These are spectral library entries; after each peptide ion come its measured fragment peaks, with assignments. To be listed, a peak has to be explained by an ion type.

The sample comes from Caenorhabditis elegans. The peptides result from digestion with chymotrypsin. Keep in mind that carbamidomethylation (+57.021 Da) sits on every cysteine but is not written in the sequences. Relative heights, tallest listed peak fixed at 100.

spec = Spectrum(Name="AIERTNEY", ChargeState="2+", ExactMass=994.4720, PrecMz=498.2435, mass_to_charge=[102.055, 136.076, 157.134, 182.082, 185.129, 216.099, 244.094, 286.152, 293.114, 311.125, 345.141, 387.200, 399.236, 442.278, 453.247, 470.274, 501.243, 543.326, 571.322, 657.370, 664.306, 665.291, 667.354, 668.339, 682.317, 685.365, 786.412, 793.350, 796.397, 811.360, 814.407, 907.419, 924.444], I=[7, 32, 100, 34, 16, 4, 3, 5, 13, 1, 3, 1, 1, 2, 1, 8, 13, 4, 4, 10, 2, 6, 1, 4, 13, 28, 39, 18, 2, 81, 25, 3, 6], annotation=["E immonium", "Y immonium", "a2", "y1", "b2", "int(TN)", "int(NE)", "int(ER)", "y2-H2O", "y2", "int(TNE)", "int(ERT)", "int(IER)", "a4", "b4-NH3", "b4", "int(ERTN)", "a5", "b5", "a6", "y5-H2O", "y5-NH3", "b6-H2O", "b6-NH3", "y5", "b6", "a7", "y6-H2O", "b7-H2O", "y6", "b7", "y7-NH3", "y7"])
Estimated probability: 0.99

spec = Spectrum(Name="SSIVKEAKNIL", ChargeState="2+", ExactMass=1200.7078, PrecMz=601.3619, mass_to_charge=[132.102, 147.077, 175.071, 185.165, 200.139, 213.160, 228.135, 228.171, 245.186, 260.161, 270.145, 288.156, 311.172, 329.182, 359.230, 369.215, 387.225, 428.250, 443.225, 457.278, 470.300, 487.326, 558.362, 626.354, 644.363, 687.405, 715.400, 797.488, 815.502, 843.497, 896.556, 914.570, 939.526, 957.539, 1042.628, 1070.622], I=[13, 18, 29, 19, 47, 16, 16, 22, 15, 6, 100, 65, 8, 12, 7, 6, 17, 9, 9, 24, 8, 12, 13, 12, 23, 18, 40, 5, 40, 27, 10, 27, 47, 60, 41, 15], annotation=["y1", "a2", "b2", "int(IV-CO)", "int(AK)", "int(IV)", "int(NI)", "int(VK)", "y2", "a3", "b3-H2O", "b3", "int(KEA-H2O)", "int(KEA)", "y3", "b4-H2O", "b4", "int(VKEA)", "int(EAKN)", "int(KEAK)", "y4-NH3", "y4", "y5", "b6-H2O", "b6", "y6", "b7", "y7-H2O", "y7", "b8", "y8-H2O", "y8", "b9-H2O", "b9", "a10", "b10"])
Estimated probability: 0.99

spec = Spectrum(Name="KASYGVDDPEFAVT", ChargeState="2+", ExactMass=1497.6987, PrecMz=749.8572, mass_to_charge=[129.102, 136.076, 143.118, 157.097, 159.076, 171.113, 191.118, 199.108, 200.139, 201.123, 219.113, 219.134, 221.092, 223.108, 227.103, 251.103, 269.162, 272.124, 272.161, 277.119, 287.172, 308.124, 342.130, 374.171, 379.163, 387.152, 445.210, 450.235, 457.157, 507.256, 578.332, 606.325, 721.353, 818.369, 836.380, 933.435, 1034.479, 1044.465, 1062.475, 1209.547, 1262.570, 1280.586], I=[29, 10, 9, 10, 7, 8, 6, 8, 4, 10, 8, 15, 7, 4, 25, 4, 3, 3, 4, 2, 5, 3, 3, 13, 3, 3, 9, 5, 4, 3, 3, 14, 15, 7, 57, 10, 7, 8, 100, 13, 3, 14], annotation=["int(GV-CO)", "Y immonium", "int(AV-CO)", "int(GV)", "int(AS)", "int(AV)", "int(FA-CO)", "int(PE-CO)", "b2", "y2-H2O", "int(FA)", "y2", "int(YG)", "int(SY-CO)", "int(PE)", "int(SY)", "b3-H2O", "int(GVD)", "y3-H2O", "int(EF)", "b3", "int(SYG)", "int(DPE)", "int(PEF)", "int(ASYG)", "int(GVDD)", "int(PEFA)", "b4", "int(DDPE)", "b5", "a6", "b6", "b7", "b8-H2O", "b8", "b9", "a10", "b10-H2O", "b10", "b11", "b12-H2O", "b12"])
Estimated probability: 0.99

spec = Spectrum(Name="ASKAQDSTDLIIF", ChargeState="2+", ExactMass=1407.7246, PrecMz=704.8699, mass_to_charge=[166.087, 199.181, 200.103, 216.135, 217.082, 227.176, 229.119, 269.161, 279.171, 286.104, 287.172, 304.115, 315.131, 330.167, 340.199, 342.203, 358.209, 417.199, 419.142, 443.226, 468.256, 486.268, 509.247, 583.285, 601.296, 669.358, 670.317, 688.328, 771.365, 789.375, 886.393, 904.402, 989.493, 999.476, 1017.487, 1102.574, 1112.561, 1130.569], I=[17, 10, 2, 4, 2, 5, 3, 3, 34, 2, 3, 4, 3, 3, 5, 2, 7, 3, 5, 2, 3, 11, 4, 3, 17, 2, 3, 5, 3, 6, 14, 100, 23, 25, 67, 6, 10, 28], annotation=["y1", "int(LI-CO)", "int(AQ)", "int(SK)", "int(TD)", "int(LI)", "int(DL)", "b3-H2O", "y2", "int(DST-H2O)", "b3", "int(DST)", "int(AQD)", "int(TDL)", "b4-H2O", "int(DLI)", "b4", "int(STDL)", "int(DSTD)", "int(KAQD)", "b5-H2O", "b5", "b10++", "b6-H2O", "b6", "y12++", "b7-H2O", "b7", "b8-H2O", "b8", "b9-H2O", "b9", "a10", "b10-H2O", "b10", "a11", "b11-H2O", "b11"])
Estimated probability: 0.99

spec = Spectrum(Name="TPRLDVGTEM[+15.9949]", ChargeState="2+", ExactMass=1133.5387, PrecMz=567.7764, mass_to_charge=[166.053, 171.113, 231.098, 277.086, 292.164, 295.096, 355.209, 361.203, 396.144, 435.155, 482.273, 565.310, 583.321, 654.396, 682.390, 721.401, 739.411, 812.464, 822.448, 840.458, 941.506, 951.492, 969.501], I=[100, 4, 6, 48, 3, 10, 7, 4, 3, 12, 5, 4, 81, 4, 26, 6, 38, 24, 39, 22, 31, 17, 33], annotation=["y1", "a2", "y2-CH4SO", "y2-H2O", "b5++", "y2", "b3", "b7-H2O++", "y3", "y4-H2O", "int(PRLD)", "b5-H2O", "b5", "a6", "b6", "b7-H2O", "b7", "a8", "b8-H2O", "b8", "a9", "b9-H2O", "b9"])
Estimated probability: 0.99